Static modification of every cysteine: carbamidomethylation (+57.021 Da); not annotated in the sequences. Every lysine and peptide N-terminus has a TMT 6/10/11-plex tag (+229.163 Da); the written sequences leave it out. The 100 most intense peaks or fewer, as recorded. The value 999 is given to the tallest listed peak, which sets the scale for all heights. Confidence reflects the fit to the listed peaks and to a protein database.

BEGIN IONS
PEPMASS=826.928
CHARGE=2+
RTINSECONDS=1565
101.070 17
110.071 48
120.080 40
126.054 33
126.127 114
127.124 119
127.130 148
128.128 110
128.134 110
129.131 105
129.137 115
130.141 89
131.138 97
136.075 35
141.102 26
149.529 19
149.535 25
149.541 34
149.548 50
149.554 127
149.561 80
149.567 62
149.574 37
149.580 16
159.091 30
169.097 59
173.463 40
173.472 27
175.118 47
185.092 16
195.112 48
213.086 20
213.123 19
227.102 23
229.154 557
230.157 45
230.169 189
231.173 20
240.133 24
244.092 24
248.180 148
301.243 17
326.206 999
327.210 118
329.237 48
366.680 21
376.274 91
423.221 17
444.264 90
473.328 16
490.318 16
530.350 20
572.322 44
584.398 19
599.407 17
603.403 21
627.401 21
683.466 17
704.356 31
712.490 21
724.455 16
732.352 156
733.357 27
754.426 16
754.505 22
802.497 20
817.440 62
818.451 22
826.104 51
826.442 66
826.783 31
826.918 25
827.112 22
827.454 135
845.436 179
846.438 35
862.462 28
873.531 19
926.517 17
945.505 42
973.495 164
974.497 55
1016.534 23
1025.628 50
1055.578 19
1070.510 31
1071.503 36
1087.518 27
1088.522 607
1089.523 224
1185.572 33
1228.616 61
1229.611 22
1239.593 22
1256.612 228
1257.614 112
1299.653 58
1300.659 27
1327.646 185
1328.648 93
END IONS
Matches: {"VDQCLQDPAAPPL": "99%"}
Elemental formula: C69[13C]4H118N17[15N]O23S; Monoisotopic mass: 1651.8442 Da; Organism: Chaetomium thermophilum; Stretches of unproven order: P12-L13
Peak labels:
101.070 imm(Q)
126.127 reporter ion
127.124 reporter ion
127.130 reporter ion
128.128 reporter ion
128.134 reporter ion
129.131 reporter ion
129.137 reporter ion
130.141 reporter ion
131.138 reporter ion
141.102 PA-CO internal
169.097 PA internal
185.092 DP-CO internal
195.112 PP internal
213.086 DP internal
229.154 y2
230.157 y2 13C
230.169 whole tag
231.173 whole tag 13C
240.133 PAA internal
244.092 DQ internal
301.243 a1
326.206 y3
327.210 y3 13C
329.237 b1
444.264 b2
572.322 b3
704.356 a4
732.352 b4
733.357 b4 13C
817.440 a5
845.436 b5
846.438 b5 13C
945.505 a6
973.495 b6
974.497 b6 13C
1070.510 b7-H2O
1071.503 b7-NH3
1088.522 b7
1089.523 b7 13C
1185.572 b8
1228.616 a9
1229.611 a9 13C
1239.593 b9-NH3
1256.612 b9
1257.614 b9 13C
1299.653 a10
1300.659 a10 13C
1327.646 b10
1328.648 b10 13C

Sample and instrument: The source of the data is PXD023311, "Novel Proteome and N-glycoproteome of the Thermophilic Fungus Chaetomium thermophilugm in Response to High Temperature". Organism of origin: Thermochaetoides thermophila. The sample: strain: CGMCC 3.17990; material: mycelium; medium: CCM medium; time: 3 days growth; temperature: 30, 50 and 55 °C mixed in one TMT set; fraction: 7. Digest: trypsin. Setup: Q Exactive Plus, HCD.